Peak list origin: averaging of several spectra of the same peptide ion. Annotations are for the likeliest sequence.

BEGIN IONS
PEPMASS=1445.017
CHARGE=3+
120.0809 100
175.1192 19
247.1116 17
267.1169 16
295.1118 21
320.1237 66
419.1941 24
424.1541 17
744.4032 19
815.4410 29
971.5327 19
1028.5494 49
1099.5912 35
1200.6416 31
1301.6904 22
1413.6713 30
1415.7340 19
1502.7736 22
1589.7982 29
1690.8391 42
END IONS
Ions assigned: 175.12 -> y1 +R, 744.40 -> y8, 815.44 -> y9 +A, 971.53 -> y11 +GV, 1028.55 -> y12 +G, 1099.59 -> y13 +A, 1200.64 -> y14 +T, 1301.69 -> y15 +T, 1415.73 -> y16 +N, 1502.77 -> y17 +S, 1589.80 -> y18 +S, 1690.84 -> y19 +T, 320.12 -> b3 +GDF, 419.19 -> b4 +V, 247.11 -> int(VM[+15.9949]), 267.12 -> int(M[+15.9949]F-CO), 295.11 -> int(M[+15.9949]F), 424.15 -> int(M[+15.9949]FE), 120.08 -> immonium F
Suggested sequence: GDFVM[+15.9949]FEGAQGTLLDIDHGTYPYVTSSNTTAGGVATGSGLGPR
Confidence in the match: probable
Mods: oxidation on M5
Formula: C188H286N50O66S
Matched intensity: 95%
Cleavages seen: 14 of 42
Protein match: Adenylosuccinate synthetase (purA, P0A7D4)
Species: Escherichia coli

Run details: Biological source: Escherichia coli. Fragmentation | HCD.